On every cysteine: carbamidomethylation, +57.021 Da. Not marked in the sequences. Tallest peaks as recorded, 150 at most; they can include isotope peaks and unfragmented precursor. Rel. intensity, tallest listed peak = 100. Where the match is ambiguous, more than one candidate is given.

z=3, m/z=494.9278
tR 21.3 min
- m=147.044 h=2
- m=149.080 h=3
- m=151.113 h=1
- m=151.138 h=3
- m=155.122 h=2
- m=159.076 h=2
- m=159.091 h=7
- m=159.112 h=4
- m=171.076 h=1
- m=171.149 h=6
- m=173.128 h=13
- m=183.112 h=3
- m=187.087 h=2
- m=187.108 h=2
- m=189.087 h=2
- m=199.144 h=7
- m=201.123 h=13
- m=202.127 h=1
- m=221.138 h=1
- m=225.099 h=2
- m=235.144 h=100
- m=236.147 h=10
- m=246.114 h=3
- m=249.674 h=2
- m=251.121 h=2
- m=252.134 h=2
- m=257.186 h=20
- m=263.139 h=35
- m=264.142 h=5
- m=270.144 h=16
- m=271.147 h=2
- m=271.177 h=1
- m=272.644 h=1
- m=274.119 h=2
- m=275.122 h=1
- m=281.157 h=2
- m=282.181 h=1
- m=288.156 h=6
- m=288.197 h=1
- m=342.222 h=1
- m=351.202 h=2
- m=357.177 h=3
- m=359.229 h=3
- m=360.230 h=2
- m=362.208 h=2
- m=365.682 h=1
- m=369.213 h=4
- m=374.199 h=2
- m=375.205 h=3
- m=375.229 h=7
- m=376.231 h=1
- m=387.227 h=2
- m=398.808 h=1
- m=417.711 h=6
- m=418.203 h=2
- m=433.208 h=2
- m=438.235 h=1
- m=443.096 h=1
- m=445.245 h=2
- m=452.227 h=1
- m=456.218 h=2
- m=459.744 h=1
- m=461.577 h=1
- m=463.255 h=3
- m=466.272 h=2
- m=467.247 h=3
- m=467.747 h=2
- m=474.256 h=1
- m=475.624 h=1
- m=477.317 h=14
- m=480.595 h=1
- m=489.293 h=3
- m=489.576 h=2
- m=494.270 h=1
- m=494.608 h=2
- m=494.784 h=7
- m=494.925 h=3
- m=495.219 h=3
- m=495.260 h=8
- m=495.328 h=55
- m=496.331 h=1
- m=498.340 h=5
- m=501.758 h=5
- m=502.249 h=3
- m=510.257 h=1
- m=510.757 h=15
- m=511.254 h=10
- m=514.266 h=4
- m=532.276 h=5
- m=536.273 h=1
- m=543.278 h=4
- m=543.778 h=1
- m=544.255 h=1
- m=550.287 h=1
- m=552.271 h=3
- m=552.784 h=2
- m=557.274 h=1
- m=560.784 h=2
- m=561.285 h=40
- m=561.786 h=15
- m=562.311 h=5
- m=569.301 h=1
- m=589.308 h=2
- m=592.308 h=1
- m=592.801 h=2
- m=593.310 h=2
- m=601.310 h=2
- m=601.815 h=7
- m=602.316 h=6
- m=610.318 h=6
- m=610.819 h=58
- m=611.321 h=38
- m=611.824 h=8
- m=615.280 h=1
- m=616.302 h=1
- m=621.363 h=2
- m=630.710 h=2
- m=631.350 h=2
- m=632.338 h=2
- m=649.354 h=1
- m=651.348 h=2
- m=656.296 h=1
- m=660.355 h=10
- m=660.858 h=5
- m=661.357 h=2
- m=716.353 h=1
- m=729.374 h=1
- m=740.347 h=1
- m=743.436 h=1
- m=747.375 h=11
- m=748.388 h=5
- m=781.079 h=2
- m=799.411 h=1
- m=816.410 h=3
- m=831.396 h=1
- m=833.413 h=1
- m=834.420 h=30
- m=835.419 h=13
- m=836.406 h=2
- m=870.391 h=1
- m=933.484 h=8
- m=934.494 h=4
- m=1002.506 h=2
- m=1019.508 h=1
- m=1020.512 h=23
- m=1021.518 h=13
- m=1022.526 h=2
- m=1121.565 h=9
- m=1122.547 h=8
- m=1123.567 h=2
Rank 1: YVVTSVSWWSHK[+4.0251]
Probability: 0.99
Modifications: a SILAC label on K12; Monoisotopic mass: 1481.7605 Da; Error: +0.7 ppm; Explained intensity: 70%; Bonds covered: 11 of 11; Residues the ladder does not order: none
Fragment annotation:
* 151.14 = y1
* 288.20 = y2
* 375.23 = y3
* 281.16 = y4++
* 374.20 = y5++
* 834.42 = y6
* 417.71 = y6++
* 933.48 = y7
* 467.25 = y7++
* 1020.51 = y8
* 510.76 = y8++
* 1121.57 = y9
* 561.29 = y9++
* 610.82 = y10++
* 660.36 = y11++
* 263.14 = b2
* 362.21 = b3
* 463.26 = b4
* 550.29 = b5
* 649.35 = b6
* 272.64 = y4-NH3++
* 729.37 = y5-H2O
* 365.68 = y5-NH3++
* 816.41 = y6-H2O
* 1002.51 = y8-H2O
* 501.76 = y8-H2O++
* 502.25 = y8-NH3++
* 601.82 = y10-H2O++
* 651.35 = y11-H2O++
* 445.25 = b4-H2O
* 532.28 = b5-H2O
* 631.35 = b6-H2O
* 235.14 = a2
* 621.36 = a6
* 494.93 = prec+++
* 159.11 = int. SV-CO
* 171.08 = int. TS-H2O
* 171.15 = int. VV-CO
* 173.13 = int. VT-CO
* 183.11 = int. VT-H2O
* 187.11 = int. SV
* 189.09 = int. TS
* 199.14 = int. VV
* 201.12 = int. VT
* 225.10 = int. SH
* 270.14 = int. VTS-H2O
* 274.12 = int. SW
* 288.16 = int. VTS
* 159.09 = Imm-W
* 202.13 = int. VT M+1
* 236.15 = a2 M+1
* 264.14 = b2 M+1
* 271.15 = int. VTS-H2O M+1
* 376.23 = y3 M+1
* 467.75 = y7++ M+1
* 511.25 = y8++ M+1
* 561.79 = y9++ M+1
* 602.32 = y10-H2O++ M+1
* 611.32 = y10++ M+1
* 611.82 = y10++ M+2
* 660.86 = y11++ M+1
* 661.36 = y11++ M+2
* 835.42 = y6 M+1
* 934.49 = y7 M+1
* 1021.52 = y8 M+1
* 1022.53 = y8 M+2

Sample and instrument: Species: Homo sapiens. The study develops proteome birthdating, which barcodes proteins by their time of synthesis with NeuCode isotopic lysine labels, to measure turnover and the age distribution of ubiquitinated proteins in human cells. These two runs are vehicle (DMSO) treated replicates. Enzymatic digestion was performed using trypsin. Mass spectrometer: Orbitrap Fusion Lumos. Fragmentation method: HCD.